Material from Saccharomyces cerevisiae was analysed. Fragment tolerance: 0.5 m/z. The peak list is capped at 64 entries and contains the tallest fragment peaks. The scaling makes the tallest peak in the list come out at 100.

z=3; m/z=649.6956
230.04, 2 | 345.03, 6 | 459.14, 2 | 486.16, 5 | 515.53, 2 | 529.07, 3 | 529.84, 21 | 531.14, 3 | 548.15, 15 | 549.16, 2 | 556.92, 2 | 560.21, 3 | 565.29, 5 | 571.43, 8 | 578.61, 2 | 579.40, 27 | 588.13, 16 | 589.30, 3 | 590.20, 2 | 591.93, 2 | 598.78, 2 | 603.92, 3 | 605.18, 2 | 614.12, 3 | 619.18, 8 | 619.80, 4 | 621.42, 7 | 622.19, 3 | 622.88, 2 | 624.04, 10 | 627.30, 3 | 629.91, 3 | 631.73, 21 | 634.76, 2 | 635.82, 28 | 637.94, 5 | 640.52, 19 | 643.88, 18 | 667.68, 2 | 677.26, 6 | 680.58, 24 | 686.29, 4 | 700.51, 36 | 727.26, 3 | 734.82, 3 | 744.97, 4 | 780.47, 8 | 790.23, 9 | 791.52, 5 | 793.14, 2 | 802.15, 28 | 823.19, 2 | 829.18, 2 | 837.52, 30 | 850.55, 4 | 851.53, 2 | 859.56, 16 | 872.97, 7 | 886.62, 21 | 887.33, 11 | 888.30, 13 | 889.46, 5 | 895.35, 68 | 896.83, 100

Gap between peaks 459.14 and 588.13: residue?
Spacing 128.99 -> glutamate (E), residue mass 129.04.

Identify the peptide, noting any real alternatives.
{"[TMT6plex]-DNEIK[TMT6plex]VIEC[Carbamidomethyl]NVR": "high, 99%"}

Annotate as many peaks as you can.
{"345.03": "b1", "459.14": "b2", "529.84": "b5²⁺", "531.14": "y4-NH3", "548.15": "y4", "549.16": "y4 isotope", "560.21": "a3", "579.40": "b6²⁺", "588.13": "b3", "589.30": "b3 isotope", "624.04": "y8²⁺", "635.82": "b7²⁺", "643.88": "p-H2O³⁺", "677.26": "y5", "680.58": "y9²⁺", "700.51": "b8²⁺", "744.97": "y10²⁺", "780.47": "b9²⁺", "790.23": "y6", "802.15": "y11²⁺", "837.52": "b10²⁺", "887.33": "b11²⁺"}

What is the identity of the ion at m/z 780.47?
mz=780.47; ion=b9²⁺; description=the first 9 residues (DNEIKVIEC), charge 2+

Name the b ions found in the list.
b1, b2, b3, b5, b6, b7, b8, b9, b10 and b11.